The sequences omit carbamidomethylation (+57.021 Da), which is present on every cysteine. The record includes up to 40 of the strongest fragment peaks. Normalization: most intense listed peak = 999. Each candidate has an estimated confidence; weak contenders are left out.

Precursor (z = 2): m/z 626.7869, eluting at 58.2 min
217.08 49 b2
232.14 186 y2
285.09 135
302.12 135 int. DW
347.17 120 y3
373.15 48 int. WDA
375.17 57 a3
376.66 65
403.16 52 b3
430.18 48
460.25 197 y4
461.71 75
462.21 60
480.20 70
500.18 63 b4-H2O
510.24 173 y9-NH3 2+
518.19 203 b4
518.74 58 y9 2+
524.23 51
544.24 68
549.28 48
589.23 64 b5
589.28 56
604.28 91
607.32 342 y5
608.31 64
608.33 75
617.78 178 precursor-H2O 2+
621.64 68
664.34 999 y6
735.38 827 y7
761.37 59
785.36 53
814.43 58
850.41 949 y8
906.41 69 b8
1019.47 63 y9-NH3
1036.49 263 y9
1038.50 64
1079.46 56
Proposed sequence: TDWDAGFIDGR
Conf.: 0.99
Other candidates: none close
Mods: none
Error: +5.8 ppm
Measured neutral mass: 1251.559 Da

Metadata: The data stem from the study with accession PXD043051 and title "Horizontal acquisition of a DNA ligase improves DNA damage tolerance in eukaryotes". This sample is of Adineta vaga origin. Sample details: material: whole animal soluble protein extract. Digestion protease: trypsin. Spectrometer: timsTOF Pro.